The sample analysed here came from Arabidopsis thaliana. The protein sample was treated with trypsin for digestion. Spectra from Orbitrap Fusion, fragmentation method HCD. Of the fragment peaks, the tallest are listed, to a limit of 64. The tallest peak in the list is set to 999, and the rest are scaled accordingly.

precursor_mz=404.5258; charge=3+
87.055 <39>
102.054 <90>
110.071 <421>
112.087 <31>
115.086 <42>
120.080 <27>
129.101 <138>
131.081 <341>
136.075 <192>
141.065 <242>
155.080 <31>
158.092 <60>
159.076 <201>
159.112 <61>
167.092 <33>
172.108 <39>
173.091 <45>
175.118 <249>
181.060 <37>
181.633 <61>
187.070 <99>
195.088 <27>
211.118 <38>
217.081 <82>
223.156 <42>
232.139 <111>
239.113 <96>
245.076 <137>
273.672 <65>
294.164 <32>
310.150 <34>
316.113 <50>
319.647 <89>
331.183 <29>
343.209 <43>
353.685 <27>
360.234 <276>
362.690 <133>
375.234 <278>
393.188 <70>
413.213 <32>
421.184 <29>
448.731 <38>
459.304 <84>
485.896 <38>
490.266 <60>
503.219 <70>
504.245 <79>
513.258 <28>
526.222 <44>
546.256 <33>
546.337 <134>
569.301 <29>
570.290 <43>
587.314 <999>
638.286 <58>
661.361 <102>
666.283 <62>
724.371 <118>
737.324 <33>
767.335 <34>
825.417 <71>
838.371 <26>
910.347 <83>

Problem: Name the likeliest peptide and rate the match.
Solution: ADEATHPDSIR (99%)

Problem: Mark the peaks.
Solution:
m/z 102.054: imm. E
m/z 110.071: imm. H
m/z 112.087: imm. R-NH3
m/z 155.080: int. AT-H2O
m/z 158.092: y1-NH3
m/z 159.076: a2
m/z 173.091: int. AT
m/z 175.118: y1
m/z 187.070: b2
m/z 211.118: int. TH-CO
m/z 217.081: int. DE-CO
m/z 239.113: int. TH
m/z 245.076: int. DE
m/z 310.150: int. ATH
m/z 316.113: b3
m/z 353.685: y6-H2O++
m/z 362.690: y6++
m/z 375.234: y3
m/z 413.213: y7++
m/z 448.731: y8++
m/z 490.266: y4
m/z 504.245: y9-H2O++
m/z 513.258: y9++
m/z 569.301: y5-H2O
m/z 570.290: y5-NH3
m/z 587.314: y5
m/z 724.371: y6
m/z 825.417: y7

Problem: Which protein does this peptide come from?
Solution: Aquaporin TIP3-1 (TIP3-1, P26587), residues 14 to 24; it is shared, with other genes numbering 1.

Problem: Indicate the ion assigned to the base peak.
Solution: m/z 587.314 is assigned as y5, that is, the last 5 residues (PDSIR), charge 1+.

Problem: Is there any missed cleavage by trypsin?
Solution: There are none.